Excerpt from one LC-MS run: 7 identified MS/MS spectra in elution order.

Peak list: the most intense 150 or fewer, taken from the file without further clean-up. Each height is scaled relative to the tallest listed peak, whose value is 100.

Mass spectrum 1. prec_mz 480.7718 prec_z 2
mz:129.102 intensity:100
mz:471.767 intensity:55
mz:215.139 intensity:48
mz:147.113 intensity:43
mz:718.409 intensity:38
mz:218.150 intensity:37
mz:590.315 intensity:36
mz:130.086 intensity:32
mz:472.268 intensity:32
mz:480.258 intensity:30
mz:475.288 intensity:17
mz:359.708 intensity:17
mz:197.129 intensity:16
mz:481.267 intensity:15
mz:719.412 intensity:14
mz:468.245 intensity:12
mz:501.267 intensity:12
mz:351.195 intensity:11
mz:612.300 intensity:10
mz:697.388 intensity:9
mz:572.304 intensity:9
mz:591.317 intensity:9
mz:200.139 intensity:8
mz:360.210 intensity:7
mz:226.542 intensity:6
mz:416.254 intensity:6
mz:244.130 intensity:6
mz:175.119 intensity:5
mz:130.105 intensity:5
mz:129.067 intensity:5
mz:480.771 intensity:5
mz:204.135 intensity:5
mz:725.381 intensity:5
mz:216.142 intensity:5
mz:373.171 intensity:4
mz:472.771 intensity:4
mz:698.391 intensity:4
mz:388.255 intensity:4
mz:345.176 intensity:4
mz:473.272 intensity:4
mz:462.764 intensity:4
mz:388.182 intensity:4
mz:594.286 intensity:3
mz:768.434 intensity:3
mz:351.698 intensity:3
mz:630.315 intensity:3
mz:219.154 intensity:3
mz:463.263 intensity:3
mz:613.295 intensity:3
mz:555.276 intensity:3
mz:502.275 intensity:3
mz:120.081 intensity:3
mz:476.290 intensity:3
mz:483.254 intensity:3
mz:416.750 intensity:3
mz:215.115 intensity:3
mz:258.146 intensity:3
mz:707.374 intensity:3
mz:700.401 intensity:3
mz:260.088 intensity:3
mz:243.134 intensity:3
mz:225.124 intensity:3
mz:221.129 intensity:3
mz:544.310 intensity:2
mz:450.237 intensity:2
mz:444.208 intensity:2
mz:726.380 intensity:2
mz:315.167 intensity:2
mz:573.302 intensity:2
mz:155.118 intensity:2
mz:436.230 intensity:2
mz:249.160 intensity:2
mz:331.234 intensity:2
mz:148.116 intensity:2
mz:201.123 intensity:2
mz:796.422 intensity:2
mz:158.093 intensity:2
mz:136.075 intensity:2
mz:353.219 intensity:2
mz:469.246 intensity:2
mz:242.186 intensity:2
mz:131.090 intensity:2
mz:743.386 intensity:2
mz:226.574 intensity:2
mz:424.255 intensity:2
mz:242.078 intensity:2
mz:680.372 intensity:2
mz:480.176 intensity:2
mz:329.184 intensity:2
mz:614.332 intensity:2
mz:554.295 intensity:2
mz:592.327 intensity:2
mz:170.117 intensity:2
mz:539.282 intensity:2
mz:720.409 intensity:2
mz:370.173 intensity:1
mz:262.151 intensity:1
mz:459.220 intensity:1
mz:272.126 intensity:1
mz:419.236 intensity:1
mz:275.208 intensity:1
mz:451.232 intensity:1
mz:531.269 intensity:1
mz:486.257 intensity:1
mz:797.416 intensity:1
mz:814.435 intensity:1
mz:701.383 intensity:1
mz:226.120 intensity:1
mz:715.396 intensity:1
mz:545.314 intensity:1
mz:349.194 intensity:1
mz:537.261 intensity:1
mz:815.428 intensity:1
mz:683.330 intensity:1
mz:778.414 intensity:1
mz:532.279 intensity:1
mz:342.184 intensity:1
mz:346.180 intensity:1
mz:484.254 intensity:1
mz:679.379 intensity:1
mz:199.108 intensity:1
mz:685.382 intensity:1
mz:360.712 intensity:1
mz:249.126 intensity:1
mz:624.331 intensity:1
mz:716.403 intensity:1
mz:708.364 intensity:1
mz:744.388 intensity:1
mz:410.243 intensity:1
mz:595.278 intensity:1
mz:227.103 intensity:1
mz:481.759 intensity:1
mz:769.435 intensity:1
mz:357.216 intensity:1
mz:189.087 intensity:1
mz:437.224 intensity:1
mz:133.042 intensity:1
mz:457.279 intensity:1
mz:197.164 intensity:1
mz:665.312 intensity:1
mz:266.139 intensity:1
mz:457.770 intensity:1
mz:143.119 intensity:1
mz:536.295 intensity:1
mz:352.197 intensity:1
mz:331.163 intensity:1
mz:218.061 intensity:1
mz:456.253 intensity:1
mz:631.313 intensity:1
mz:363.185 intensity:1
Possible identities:
1. EIKDSGIAK	99%
Matched intensity: 73% | Precursor neutral mass: 959.529 Da | Stretches of unproven order: none
Explained peaks: 129.102: y(1)-H2O, 471.767: parent-H2O^2, 215.139: a(2), 147.113: y(1), 718.409: y(7), 218.150: y(2), 590.315: y(6), 130.086: y(1)-NH3, 472.268: parent-H2O^2 isotope, 475.288: y(5), 359.708: y(7)^2, 719.412: y(7) isotope, 468.245: b(4)-H2O, 351.195: y(7)-NH3^2, 612.300: b(6)-H2O, 572.304: y(6)-H2O, 591.317: y(6) isotope, 200.139: y(2)-H2O, 360.210: y(7)^2 isotope, 416.254: y(8)^2, 244.130: internal KD, 130.105: y(1)-H2O isotope, 480.771: parent^2, 725.381: b(7)-H2O, 216.142: a(2) isotope, 373.171: internal DSGI, 472.771: parent-H2O^2 2nd isotope, 388.255: y(4), 473.272: parent-H2O^2 3rd isotope, 388.182: internal KDSG, 351.698: y(7)-NH3^2 isotope, 630.315: b(6), 219.154: y(2) isotope, 555.276: b(5)-H2O, 476.290: y(5) isotope, 258.146: internal SGI, 700.401: y(7)-H2O, 260.088: internal DSG, 243.134: b(2), 225.124: b(2)-H2O, 726.380: b(7)-H2O isotope, 573.302: y(6)-H2O isotope, 331.234: y(3), 148.116: y(1) isotope, 201.123: y(2)-NH3, 796.422: b(8)-H2O, 353.219: b(3)-H2O, 469.246: b(4)-H2O isotope, 242.186: internal IK, 131.090: y(1)-NH3 isotope, 242.078: internal DSG-H2O, 329.184: internal SGIA, 720.409: y(7) 2nd isotope, 486.257: b(4), 814.435: b(8), 701.383: y(7)-NH3, 360.712: y(7)^2 2nd isotope, 357.216: internal IKD, 457.279: y(5)-H2O, 352.197: y(7)-NH3^2 2nd isotope, 331.163: internal KDS, 631.313: b(6) isotope

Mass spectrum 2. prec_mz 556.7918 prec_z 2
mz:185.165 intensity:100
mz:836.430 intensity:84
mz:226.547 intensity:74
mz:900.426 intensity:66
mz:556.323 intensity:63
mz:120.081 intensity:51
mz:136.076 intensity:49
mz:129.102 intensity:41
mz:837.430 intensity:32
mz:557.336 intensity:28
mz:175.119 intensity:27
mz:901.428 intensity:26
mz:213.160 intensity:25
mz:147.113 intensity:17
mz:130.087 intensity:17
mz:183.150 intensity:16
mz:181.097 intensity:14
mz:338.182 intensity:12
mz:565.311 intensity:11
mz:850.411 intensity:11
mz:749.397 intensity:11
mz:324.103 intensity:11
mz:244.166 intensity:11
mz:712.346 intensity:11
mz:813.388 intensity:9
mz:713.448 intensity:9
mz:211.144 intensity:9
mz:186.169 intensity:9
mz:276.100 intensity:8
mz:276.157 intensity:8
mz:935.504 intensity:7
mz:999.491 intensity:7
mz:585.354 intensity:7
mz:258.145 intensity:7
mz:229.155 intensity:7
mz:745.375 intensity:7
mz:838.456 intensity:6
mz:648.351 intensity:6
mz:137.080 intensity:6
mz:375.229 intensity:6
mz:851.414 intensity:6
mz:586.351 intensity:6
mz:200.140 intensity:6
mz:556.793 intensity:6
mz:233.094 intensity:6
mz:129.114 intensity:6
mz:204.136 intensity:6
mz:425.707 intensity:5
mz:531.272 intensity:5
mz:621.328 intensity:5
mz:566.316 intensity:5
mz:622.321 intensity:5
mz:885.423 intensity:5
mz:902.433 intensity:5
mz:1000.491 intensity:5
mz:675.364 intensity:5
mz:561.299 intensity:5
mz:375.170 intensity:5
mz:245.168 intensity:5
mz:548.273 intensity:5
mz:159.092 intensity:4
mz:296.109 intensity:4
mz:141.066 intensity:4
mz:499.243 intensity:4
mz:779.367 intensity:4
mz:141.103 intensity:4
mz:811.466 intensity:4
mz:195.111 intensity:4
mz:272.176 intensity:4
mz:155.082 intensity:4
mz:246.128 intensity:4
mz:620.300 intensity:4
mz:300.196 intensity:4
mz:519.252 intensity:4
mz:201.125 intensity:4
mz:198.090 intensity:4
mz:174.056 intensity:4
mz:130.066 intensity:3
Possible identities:
1. LVSTM[Oxidation]NIYR	99%
Matched intensity: 48% | Precursor neutral mass: 1111.569 Da | Stretches of unproven order: N6-I7
Explained peaks: 185.165: a(2), 836.430: y(7)-CH4SO, 900.426: y(7), 136.076: immonium Y, 837.430: y(7)-CH4SO isotope, 175.119: y(1), 901.428: y(7) isotope, 213.160: b(2), 338.182: y(2), 565.311: y(4), 749.397: y(6)-CH4SO, 712.346: y(5), 813.388: y(6), 186.169: a(2) isotope, 999.491: y(8), 648.351: y(5)-CH4SO, 137.080: immonium Y isotope, 556.793: parent^2, 129.114: immonium R, 566.316: y(4) isotope, 902.433: y(7) 2nd isotope, 1000.491: y(8) isotope, 375.170: internal M[Oxidation]NI, 548.273: b(5), 300.196: b(3)

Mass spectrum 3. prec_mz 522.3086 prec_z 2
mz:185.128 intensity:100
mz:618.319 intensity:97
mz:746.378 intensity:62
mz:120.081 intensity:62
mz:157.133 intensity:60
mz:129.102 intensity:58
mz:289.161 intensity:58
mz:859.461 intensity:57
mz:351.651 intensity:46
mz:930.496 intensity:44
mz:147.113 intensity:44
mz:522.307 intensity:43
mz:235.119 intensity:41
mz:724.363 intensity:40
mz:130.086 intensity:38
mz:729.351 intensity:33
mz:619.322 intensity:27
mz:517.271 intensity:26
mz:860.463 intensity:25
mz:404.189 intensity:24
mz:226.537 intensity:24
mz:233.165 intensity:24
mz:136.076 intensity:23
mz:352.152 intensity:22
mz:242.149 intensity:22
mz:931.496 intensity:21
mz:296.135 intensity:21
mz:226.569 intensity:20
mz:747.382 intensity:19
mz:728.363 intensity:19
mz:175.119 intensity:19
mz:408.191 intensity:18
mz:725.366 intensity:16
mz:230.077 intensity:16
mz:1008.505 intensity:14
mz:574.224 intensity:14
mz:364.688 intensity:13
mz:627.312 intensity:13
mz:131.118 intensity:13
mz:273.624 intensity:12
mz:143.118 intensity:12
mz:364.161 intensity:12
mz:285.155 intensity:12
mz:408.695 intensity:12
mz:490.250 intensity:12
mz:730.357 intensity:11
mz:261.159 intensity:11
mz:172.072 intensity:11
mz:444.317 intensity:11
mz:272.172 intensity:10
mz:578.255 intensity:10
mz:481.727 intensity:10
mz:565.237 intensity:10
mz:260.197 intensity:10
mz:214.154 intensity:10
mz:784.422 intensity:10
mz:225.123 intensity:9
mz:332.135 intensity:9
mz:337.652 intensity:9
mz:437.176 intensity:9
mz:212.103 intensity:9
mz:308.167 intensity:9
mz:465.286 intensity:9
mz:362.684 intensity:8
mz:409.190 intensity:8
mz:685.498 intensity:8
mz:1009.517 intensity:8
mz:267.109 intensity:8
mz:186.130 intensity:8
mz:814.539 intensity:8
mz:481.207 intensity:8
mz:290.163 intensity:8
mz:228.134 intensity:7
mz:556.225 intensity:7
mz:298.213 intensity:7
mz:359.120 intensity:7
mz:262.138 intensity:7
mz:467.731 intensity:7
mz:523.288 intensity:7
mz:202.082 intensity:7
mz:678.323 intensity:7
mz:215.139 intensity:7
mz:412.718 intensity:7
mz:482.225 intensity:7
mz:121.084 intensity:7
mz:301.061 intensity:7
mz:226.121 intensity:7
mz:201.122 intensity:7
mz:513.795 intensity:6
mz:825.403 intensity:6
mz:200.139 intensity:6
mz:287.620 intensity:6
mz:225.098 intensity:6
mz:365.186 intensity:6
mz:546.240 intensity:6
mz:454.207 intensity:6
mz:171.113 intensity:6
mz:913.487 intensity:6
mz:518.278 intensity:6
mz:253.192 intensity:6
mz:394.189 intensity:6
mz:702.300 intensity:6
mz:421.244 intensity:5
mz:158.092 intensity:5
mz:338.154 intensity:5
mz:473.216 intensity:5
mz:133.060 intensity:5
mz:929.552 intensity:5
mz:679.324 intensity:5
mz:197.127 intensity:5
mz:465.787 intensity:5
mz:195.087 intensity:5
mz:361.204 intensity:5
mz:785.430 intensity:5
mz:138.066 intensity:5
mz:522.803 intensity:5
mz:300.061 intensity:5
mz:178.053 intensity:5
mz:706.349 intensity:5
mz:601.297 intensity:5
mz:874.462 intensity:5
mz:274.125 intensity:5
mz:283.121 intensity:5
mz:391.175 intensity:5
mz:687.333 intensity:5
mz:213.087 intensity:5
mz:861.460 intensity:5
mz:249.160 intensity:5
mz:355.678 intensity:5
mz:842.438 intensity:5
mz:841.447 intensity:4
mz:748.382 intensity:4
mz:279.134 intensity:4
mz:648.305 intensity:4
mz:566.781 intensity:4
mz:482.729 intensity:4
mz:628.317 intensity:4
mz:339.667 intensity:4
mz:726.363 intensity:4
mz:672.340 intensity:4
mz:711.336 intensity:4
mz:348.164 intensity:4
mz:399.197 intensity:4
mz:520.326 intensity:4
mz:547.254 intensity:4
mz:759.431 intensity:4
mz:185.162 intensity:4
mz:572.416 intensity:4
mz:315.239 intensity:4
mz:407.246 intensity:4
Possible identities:
1. NDELKALLK	90%
Matched intensity: 14% | Precursor neutral mass: 1042.603 Da | Stretches of unproven order: A6-L7
Explained peaks: 129.102: y(1)-H2O, 147.113: y(1), 522.307: parent^2, 130.086: y(1)-NH3, 230.077: b(2), 444.317: y(4), 260.197: y(2), 784.422: b(7), 465.286: y(8)^2, 685.498: y(6), 814.539: y(7), 359.120: b(3), 202.082: a(2), 513.795: parent-NH3^2, 465.787: y(8)^2 isotope, 785.430: b(7) isotope, 572.416: y(5)
Probable second peptide in the scan: IALQTLDGGR (2+), giving 175.119: y(1), 185.128: b(2), 289.161: y(3), 298.213: b(3), 404.189: y(4), 517.271: y(5), 618.319: y(6), 746.378: y(7), 859.461: y(8), 930.496: y(9)

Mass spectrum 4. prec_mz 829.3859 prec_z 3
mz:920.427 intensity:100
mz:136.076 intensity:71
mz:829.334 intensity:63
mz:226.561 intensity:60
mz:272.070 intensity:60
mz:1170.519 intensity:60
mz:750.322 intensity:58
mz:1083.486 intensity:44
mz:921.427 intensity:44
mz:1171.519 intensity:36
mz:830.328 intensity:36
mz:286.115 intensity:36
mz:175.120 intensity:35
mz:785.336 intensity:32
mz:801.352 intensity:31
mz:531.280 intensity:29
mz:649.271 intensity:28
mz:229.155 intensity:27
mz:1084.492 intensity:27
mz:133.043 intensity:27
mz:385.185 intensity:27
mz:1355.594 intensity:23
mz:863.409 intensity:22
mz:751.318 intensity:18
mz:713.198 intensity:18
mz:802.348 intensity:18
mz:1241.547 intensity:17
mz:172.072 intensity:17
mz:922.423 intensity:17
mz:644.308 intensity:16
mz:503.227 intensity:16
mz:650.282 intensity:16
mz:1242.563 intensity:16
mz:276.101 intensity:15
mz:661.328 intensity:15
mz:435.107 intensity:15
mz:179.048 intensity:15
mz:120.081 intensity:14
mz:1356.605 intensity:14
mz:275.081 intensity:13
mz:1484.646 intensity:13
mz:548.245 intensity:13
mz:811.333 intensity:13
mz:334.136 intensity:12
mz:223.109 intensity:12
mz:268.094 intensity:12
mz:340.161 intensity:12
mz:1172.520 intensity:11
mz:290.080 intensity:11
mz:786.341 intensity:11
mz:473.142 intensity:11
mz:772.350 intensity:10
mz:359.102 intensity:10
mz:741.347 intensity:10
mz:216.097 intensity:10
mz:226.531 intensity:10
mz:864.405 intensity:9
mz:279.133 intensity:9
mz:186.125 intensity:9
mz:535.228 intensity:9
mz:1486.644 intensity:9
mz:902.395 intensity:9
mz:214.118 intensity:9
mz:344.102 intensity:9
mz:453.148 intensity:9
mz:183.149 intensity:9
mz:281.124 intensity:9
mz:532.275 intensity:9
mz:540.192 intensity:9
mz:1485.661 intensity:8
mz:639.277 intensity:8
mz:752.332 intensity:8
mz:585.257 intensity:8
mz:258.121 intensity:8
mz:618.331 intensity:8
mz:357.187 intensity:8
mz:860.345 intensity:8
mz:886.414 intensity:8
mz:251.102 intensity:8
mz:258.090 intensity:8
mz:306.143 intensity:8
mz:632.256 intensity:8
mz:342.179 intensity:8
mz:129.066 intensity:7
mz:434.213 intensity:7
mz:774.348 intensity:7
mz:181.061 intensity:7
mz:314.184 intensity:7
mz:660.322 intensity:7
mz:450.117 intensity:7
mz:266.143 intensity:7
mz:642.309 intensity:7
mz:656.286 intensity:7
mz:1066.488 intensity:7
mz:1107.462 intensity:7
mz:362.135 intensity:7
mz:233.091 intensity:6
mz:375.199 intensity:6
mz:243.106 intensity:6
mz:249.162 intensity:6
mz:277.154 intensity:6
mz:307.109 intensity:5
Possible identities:
1. NGNVYIGANVENASYGLTNC[Carbamidomethyl]AER	99%
Matched intensity: 53% | Precursor neutral mass: 2485.136 Da | Stretches of unproven order: N1-G2, G7-V10, A21-E22
Explained peaks: 920.427: y(8), 136.076: immonium Y, 1170.519: y(10), 750.322: y(6), 1083.486: y(9), 921.427: y(8) isotope, 1171.519: y(10) isotope, 286.115: b(3), 175.120: y(1), 649.271: y(5), 1084.492: y(9) isotope, 133.043: immonium C(cam), 385.185: b(4), 1355.594: y(12), 863.409: y(7), 1241.547: y(11), 172.072: b(2), 922.423: y(8) 2nd isotope, 644.308: b(6)-NH3, 661.328: b(6), 1356.605: y(12) isotope, 275.081: internal NC[Carbamidomethyl], 1484.646: y(13), 548.245: b(5), 223.109: internal SY-CO, 1172.520: y(10) 2nd isotope, 772.350: b(8)-NH3, 216.097: internal TN, 864.405: y(7) isotope, 186.125: internal NV-CO, 535.228: y(4), 214.118: internal NV, 1485.661: y(13) isotope, 258.121: a(3), 357.187: y(3)-H2O, 886.414: b(9)-NH3, 251.102: internal SY, 632.256: y(5)-NH3, 342.179: internal GANV, 129.066: internal GA, 233.091: internal SY-H2O, 375.199: y(3), 249.162: internal YI-CO, 277.154: internal YI

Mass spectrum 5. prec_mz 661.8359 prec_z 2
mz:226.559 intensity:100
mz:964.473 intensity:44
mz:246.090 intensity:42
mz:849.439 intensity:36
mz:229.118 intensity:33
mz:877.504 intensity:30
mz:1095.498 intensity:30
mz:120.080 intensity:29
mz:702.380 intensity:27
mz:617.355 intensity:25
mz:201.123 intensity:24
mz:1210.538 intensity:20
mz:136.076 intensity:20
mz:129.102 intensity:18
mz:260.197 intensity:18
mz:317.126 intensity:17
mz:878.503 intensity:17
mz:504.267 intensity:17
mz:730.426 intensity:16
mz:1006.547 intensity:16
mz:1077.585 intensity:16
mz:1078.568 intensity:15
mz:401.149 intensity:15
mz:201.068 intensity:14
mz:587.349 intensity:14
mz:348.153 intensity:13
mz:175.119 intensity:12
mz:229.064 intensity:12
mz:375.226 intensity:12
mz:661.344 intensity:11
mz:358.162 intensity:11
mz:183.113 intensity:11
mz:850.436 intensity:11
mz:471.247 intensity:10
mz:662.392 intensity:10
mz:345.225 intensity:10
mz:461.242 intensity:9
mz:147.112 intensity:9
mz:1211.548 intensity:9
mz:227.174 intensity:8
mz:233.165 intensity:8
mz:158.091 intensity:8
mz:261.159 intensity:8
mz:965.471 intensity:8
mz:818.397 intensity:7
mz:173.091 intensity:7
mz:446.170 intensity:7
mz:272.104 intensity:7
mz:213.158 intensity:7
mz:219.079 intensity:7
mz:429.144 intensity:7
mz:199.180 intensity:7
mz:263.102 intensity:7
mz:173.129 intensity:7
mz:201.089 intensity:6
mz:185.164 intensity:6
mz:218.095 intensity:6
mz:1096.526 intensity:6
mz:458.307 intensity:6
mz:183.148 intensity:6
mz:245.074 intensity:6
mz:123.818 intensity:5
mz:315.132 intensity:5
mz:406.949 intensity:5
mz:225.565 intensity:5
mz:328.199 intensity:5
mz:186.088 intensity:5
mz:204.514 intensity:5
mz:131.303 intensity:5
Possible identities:
1. MNAEFIIEDLK	99%
Matched intensity: 36% | Precursor neutral mass: 1321.657 Da | Stretches of unproven order: M1-N2
Explained peaks: 246.090: b(2), 877.504: y(7), 120.080: immonium F, 617.355: y(5), 129.102: y(1)-H2O, 260.197: y(2), 317.126: b(3), 878.503: y(7) isotope, 504.267: y(4), 730.426: y(6), 1006.547: y(8), 1077.585: y(9), 348.153: internal AEF, 229.064: b(2)-NH3, 375.226: y(3), 358.162: internal IED, 471.247: internal IIED, 461.242: internal AEFI, 147.112: y(1), 446.170: b(4), 429.144: b(4)-NH3, 218.095: a(2), 315.132: internal NAE

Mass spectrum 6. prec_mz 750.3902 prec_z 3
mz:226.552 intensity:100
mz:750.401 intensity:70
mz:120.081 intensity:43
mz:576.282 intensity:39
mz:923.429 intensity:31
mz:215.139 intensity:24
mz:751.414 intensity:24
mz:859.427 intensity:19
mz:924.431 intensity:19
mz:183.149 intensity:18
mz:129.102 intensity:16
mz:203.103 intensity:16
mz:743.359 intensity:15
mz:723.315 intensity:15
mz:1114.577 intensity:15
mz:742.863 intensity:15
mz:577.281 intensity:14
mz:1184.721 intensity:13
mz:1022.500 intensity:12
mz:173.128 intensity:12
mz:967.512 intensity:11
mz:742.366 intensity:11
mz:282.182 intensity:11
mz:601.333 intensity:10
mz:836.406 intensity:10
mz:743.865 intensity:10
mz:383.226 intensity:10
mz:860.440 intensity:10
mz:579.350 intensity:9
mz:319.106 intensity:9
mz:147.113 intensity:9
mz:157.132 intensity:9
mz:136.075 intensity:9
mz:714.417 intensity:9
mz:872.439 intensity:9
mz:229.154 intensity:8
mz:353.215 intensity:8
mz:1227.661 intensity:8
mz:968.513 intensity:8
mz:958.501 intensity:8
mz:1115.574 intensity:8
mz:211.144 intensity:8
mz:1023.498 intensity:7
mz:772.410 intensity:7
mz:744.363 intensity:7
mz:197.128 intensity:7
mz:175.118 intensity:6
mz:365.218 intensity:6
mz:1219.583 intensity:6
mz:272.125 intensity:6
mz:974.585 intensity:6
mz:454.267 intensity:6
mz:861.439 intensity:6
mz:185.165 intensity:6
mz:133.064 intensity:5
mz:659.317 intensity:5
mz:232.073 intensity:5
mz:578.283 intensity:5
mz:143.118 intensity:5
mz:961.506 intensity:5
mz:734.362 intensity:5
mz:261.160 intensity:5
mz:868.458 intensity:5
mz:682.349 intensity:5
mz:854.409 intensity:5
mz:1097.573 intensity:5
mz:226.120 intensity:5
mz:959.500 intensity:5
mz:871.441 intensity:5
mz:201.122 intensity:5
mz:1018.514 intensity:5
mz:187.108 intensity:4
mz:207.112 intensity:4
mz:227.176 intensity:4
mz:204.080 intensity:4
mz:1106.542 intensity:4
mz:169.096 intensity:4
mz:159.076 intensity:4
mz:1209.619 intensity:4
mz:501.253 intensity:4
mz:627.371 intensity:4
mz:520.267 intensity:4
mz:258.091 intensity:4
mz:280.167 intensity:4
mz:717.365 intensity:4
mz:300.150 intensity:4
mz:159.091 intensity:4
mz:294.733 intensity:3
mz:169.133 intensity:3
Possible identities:
1. EIGVDPKDIFLVSIM[Oxidation]PC[Carbamidomethyl]TAK	99%
Matched intensity: 39% | Precursor neutral mass: 2248.149 Da | Stretches of unproven order: E1-D5, P6-I9, P16-A19
Explained peaks: 120.081: immonium F, 576.282: y(5), 923.429: y(8), 215.139: a(2), 859.427: y(8)-CH4SO, 924.431: y(8) isotope, 129.102: y(1)-H2O, 723.315: y(6), 1114.577: b(10), 577.281: y(5) isotope, 1022.500: y(9), 967.512: b(9), 601.333: internal PKDIF, 836.406: y(7), 147.113: y(1), 714.417: internal PKDIFL, 1227.661: b(11), 968.513: b(9) isotope, 958.501: y(9)-CH4SO, 1115.574: b(10) isotope, 1023.498: y(9) isotope, 272.125: internal GVD, 454.267: internal PKDI, 659.317: y(6)-CH4SO, 578.283: y(5) 2nd isotope, 868.458: y(15)^2, 959.500: y(9)-CH4SO isotope, 201.122: y(2)-NH3

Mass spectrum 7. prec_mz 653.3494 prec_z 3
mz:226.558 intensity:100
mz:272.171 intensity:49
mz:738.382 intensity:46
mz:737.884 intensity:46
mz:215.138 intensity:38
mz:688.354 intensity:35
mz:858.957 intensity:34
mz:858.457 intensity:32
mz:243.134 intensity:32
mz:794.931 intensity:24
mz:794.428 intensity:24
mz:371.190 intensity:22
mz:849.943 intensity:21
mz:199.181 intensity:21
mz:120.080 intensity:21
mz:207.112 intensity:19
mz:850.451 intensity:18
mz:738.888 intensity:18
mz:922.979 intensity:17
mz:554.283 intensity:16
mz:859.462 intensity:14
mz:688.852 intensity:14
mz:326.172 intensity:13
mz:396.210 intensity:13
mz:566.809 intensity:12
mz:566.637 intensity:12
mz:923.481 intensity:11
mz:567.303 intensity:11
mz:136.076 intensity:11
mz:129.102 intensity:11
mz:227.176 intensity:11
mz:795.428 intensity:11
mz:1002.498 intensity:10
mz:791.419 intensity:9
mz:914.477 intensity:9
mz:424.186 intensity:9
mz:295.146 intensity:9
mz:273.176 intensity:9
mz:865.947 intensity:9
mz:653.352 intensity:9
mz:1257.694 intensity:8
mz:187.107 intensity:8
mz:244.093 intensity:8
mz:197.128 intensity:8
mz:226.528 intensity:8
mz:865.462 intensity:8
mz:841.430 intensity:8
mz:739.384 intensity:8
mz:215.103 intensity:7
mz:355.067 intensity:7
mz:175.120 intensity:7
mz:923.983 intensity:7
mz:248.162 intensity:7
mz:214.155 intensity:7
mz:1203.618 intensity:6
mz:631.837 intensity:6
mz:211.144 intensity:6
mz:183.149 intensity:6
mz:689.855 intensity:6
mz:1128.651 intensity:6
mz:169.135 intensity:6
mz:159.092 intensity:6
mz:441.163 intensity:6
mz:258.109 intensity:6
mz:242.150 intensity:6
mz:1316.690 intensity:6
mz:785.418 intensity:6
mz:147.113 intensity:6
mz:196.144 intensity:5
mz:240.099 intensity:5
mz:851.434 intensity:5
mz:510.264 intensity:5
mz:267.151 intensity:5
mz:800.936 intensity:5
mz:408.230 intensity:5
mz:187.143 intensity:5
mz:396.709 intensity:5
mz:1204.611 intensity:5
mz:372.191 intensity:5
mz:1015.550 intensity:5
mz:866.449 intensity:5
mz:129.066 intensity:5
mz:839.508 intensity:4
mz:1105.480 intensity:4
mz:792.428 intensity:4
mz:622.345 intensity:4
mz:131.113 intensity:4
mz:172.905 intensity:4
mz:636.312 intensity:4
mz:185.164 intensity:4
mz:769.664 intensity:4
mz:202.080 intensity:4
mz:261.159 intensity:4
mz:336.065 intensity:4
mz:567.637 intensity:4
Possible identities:
1. LEQIVNEILDFSREPR	99%
Matched intensity: 60% | Precursor neutral mass: 1957.026 Da | Stretches of unproven order: N6-E7, L9-D10, F11-E14
Explained peaks: 272.171: y(2), 738.382: y(12)^2 isotope, 737.884: y(12)^2, 215.138: a(2), 688.354: y(11)^2, 858.957: y(14)^2 isotope, 858.457: y(14)^2, 243.134: b(2), 794.931: y(13)^2 isotope, 794.428: y(13)^2, 371.190: b(3), 849.943: y(14)-NH3^2, 199.181: internal IL-CO, 120.080: immonium F, 850.451: y(14)-NH3^2 isotope, 738.888: y(12)^2 2nd isotope, 922.979: y(15)^2, 859.462: y(14)^2 2nd isotope, 688.852: y(11)^2 isotope, 396.210: y(6)^2, 566.809: y(9)^2, 923.481: y(15)^2 isotope, 227.176: internal IL, 795.428: y(13)^2 2nd isotope, 1002.498: y(8)-NH3, 791.419: y(6), 273.176: y(2) isotope, 653.352: parent^3, 244.093: internal NE, 739.384: y(12)^2 3rd isotope, 175.120: y(1), 923.983: y(15)^2 2nd isotope, 214.155: internal QI-CO, 258.109: internal EQ, 242.150: internal QI, 785.418: y(13)-H2O^2, 240.099: internal EQ-H2O, 510.264: y(8)^2, 396.709: y(6)^2 isotope, 372.191: b(3) isotope, 792.428: y(6) isotope

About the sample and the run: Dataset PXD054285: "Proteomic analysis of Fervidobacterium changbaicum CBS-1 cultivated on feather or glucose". The sample analysed here came from Fervidobacterium changbaicum. Comparative shotgun proteomics of the thermophilic bacterium Fervidobacterium changbaicum CBS-1 grown anaerobically on chicken feather or glucose as sole carbon source. Cellular proteome and exoproteome were analysed to find enzymes involved in feather keratin degradation. Sample details: strain: CBS-1; genome: CP026721. The digest was prepared with trypsin. The measurements were made on Orbitrap Exploris 480.